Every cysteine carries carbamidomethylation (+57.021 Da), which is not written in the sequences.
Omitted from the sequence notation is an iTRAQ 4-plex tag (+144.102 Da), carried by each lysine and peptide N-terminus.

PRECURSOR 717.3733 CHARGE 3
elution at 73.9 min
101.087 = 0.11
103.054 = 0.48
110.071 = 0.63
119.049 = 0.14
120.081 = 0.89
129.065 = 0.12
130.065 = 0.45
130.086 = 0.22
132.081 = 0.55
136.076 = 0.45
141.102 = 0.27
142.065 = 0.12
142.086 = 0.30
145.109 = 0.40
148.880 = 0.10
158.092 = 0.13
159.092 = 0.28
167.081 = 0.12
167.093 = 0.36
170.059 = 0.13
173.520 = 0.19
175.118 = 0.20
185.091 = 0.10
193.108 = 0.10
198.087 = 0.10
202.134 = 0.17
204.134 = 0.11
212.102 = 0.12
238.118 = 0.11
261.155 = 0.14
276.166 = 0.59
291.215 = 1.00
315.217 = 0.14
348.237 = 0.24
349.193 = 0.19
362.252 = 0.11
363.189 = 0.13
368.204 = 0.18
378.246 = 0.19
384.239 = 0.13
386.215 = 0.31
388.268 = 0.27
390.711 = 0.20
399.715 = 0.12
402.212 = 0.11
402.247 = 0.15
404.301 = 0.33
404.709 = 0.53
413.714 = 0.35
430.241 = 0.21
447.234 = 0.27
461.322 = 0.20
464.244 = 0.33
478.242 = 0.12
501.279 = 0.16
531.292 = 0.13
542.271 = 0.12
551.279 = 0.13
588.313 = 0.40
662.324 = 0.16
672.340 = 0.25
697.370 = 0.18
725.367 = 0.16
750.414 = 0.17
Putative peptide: GLSEGHTFQVAEFIVDTR
Estimated confidence: almost certain
Close rivals: n/a
Mods: only the fixed ones | Chemical formula: C93[13C]3H148N25[15N]O30 | Theoretical neutral mass: 2149.0926 Da | Bond coverage: 11 of 17 | Protein: Filamin-C (FLNC, Q14315) | Location: 2050-2067 | Order not shown by the fragments: F8-Q9, V10-E12, F13-D16
Interpreted peaks:
101.087 = 0.11 ?
103.054 = 0.48 ?
110.071 = 0.63 imm. H
119.049 = 0.14 ?
120.081 = 0.89 imm. F
129.065 = 0.12 ?
130.065 = 0.45 ?
130.086 = 0.22 ?
132.081 = 0.55 ?
136.076 = 0.45 ?
141.102 = 0.27 ?
142.065 = 0.12 ?
142.086 = 0.30 ?
145.109 = 0.40 intact tag
148.880 = 0.10 ?
158.092 = 0.13 y1-NH3
159.092 = 0.28 ?
167.081 = 0.12 ?
167.093 = 0.36 ?
170.059 = 0.13 ?
173.520 = 0.19 ?
175.118 = 0.20 y1
185.091 = 0.10 ?
193.108 = 0.10 ?
198.087 = 0.10 ?
202.134 = 0.17 b1
204.134 = 0.11 ?
212.102 = 0.12 ?
238.118 = 0.11 ?
261.155 = 0.14 ?
276.166 = 0.59 y2
291.215 = 1.00 ?
315.217 = 0.14 b2
348.237 = 0.24 ?
349.193 = 0.19 ?
362.252 = 0.11 ?
363.189 = 0.13 b6++
368.204 = 0.18 ?
378.246 = 0.19 ?
384.239 = 0.13 b3-H2O
386.215 = 0.31 ?
388.268 = 0.27 ?
390.711 = 0.20 ?
399.715 = 0.12 ?
402.212 = 0.11 ?
402.247 = 0.15 b3
404.301 = 0.33 ?
404.709 = 0.53 b7-H2O++
413.714 = 0.35 b7++
430.241 = 0.21 ?
447.234 = 0.27 ?
461.322 = 0.20 ?
464.244 = 0.33 ?
478.242 = 0.12 b8-H2O++
501.279 = 0.16 ?
531.292 = 0.13 b4
542.271 = 0.12 b9-H2O++
551.279 = 0.13 b9++
588.313 = 0.40 b5
662.324 = 0.16 ?
672.340 = 0.25 ?
697.370 = 0.18 ?
725.367 = 0.16 b6
750.414 = 0.17 y6

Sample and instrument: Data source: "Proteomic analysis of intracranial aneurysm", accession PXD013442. Sample: Homo sapiens. Recorded for this sample: material: brain vessel tissue; groups in itraq mix: control and three intracranial aneurysm subgroups (pooled). The digesting enzyme was trypsin. MS/MS on LTQ Orbitrap, fragmentation by HCD.